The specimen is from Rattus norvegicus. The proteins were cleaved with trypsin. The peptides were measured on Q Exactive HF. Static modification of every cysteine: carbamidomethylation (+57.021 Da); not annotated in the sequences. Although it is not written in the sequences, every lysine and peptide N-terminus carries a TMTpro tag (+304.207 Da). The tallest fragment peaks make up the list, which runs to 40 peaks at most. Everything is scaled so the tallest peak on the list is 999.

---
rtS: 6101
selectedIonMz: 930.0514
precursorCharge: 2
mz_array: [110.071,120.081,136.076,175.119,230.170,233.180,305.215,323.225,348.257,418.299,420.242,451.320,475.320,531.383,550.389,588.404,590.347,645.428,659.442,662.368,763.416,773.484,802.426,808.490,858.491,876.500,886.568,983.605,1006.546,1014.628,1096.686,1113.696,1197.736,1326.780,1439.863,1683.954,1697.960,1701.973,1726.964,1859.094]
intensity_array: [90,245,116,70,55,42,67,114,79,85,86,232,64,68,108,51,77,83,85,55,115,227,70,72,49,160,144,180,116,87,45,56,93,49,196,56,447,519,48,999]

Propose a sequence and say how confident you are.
{"DLETLPFGIALPIR": "very high, 99%"}

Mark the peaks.
1859.09 is parent, 120.08 is imm(F), 1439.86 is y13, 983.61 is y9, 876.50 is b5, 763.42 is b4, 1197.74 is y11, 420.24 is b1, 175.12 is y1, 305.22 is tag ion, 662.37 is b3, 1326.78 is y12, 858.49 is b5-H2O, 1096.69 is y10

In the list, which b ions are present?
b1, b3, b4 and b5.

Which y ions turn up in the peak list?
y1, y9, y10, y11, y12 and y13.